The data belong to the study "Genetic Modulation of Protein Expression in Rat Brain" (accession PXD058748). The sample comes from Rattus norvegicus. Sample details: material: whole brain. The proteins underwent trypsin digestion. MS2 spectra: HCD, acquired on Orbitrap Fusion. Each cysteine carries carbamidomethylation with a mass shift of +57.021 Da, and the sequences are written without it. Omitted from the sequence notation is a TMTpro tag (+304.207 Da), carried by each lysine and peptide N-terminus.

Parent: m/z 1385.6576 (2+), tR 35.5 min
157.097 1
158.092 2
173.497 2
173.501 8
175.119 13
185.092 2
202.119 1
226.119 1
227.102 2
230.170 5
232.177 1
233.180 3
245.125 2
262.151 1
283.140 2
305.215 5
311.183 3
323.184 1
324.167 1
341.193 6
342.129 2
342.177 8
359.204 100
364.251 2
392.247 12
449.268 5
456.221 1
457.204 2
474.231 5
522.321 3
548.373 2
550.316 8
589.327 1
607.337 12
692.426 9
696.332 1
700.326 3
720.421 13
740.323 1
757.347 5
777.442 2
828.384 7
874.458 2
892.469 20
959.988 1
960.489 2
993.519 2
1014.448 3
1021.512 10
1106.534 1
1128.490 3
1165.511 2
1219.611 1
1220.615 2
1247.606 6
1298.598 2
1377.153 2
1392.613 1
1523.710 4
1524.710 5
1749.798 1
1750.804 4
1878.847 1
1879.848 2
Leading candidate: SGTGIGDEPEPQGLNGEAGPEDPSR [99%]
Molecular formula: C108[13C]7H181N31[15N]2O46; Mass error: -0.3 ppm; Intensity explained: 88%; Bonds covered: 19 of 24; Protein: Protein phosphatase 1G (Ppm1g, F1LNI5); Protein positions: 173-197; Taxon: Rattus norvegicus; Observed mass: 2769.301 Da; Residues whose order the peaks leave open: P9-E10, P11-Q12, G13-L14, G16-E17, P20-E21
Fragment annotation: y3 at 359.20, b7 at 892.47, y1 at 175.12, b5 at 720.42, b1 at 392.25, b4 at 607.34, b8 at 1021.51, a5 at 692.43, b3 at 550.32, y3-NH3 at 342.18, y8 at 828.38, y3-H2O at 341.19, b10 at 1247.61, y15 isotope at 1524.71, y4 at 474.23, y7 at 757.35, whole tag at 305.22, b2 at 449.27, y15 at 1523.71, y10 at 1014.45, y11 at 1128.49, a3 at 522.32, y6 at 700.33, b6 at 777.44, a8 at 993.52, y13 at 1298.60, parent-NH3++ at 1377.15, a1 at 364.25, y18 isotope at 1879.85, y4-NH3 at 457.20, EP internal at 227.10, PS internal at 185.09, y2-NH3 at 245.13, DEP internal at 342.13, y1-NH3 at 158.09, a10 isotope at 1220.62, b7-H2O at 874.46, PQG internal at 283.14, PQ internal at 226.12, y17 at 1749.80, a10 at 1219.61, PS-CO internal at 157.10, y18 at 1878.85, y7-NH3 at 740.32, y2 at 262.15, y4-H2O at 456.22, b4-H2O at 589.33